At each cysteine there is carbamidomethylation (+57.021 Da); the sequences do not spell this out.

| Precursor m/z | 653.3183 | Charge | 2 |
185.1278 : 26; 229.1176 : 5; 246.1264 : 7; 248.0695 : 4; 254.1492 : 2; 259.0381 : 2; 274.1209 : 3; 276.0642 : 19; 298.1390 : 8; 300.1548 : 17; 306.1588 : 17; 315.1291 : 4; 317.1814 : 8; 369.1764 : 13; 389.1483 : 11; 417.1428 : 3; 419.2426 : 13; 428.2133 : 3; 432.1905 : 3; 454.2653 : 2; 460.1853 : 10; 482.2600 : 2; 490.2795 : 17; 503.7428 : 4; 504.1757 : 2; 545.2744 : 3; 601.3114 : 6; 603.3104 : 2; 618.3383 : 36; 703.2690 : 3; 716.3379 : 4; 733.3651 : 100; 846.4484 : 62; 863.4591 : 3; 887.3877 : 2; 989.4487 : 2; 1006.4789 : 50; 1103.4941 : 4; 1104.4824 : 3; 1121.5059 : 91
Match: ALDCIDQAIMR
Match confidence: confident, 99%
Chemical formula: C53H92N16O18S2
Calculated monoisotopic mass: 1304.6217 Da
Precursor error: +0.3 ppm
Intensity explained: 91%
Protein match: Vesicular-fusion protein sec17-like protein (CTHT_0008760, G0S051)
Position in protein: 95-105
Organism: Chaetomium thermophilum
Measured neutral mass: 1304.622 Da
Peak identities: 185.1278 is b2+, 229.1176 is int(LD), 246.1264 is int(CI-CO), 248.0695 is int(DC-CO), 274.1209 is int(CI), 276.0642 is int(DC), 300.1548 is b3+, 306.1588 is y2+, 315.1291 is int(DQA), 389.1483 is int(LDC), 419.2426 is y3+, 428.2133 is int(IDQA), 432.1905 is a4+, 460.1853 is b4+, 490.2795 is y4+, 503.7428 is y8++, 504.1757 is int(DCID), 601.3114 is y5-NH3+, 618.3383 is y5+, 716.3379 is y6-NH3+, 733.3651 is y6+, 846.4484 is y7+, 887.3877 is b8+, 989.4487 is y8-NH3+, 1006.4789 is y8+, 1103.4941 is y9-H2O+, 1104.4824 is y9-NH3+, 1121.5059 is y9+

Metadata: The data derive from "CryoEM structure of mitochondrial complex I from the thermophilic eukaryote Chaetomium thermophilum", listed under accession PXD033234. Taxonomy: Thermochaetoides thermophila. Sample details: material: purified mitochondrial complex I. Protease for the digest: trypsin. Data were collected with HCD fragmentation on Orbitrap Fusion Lumos.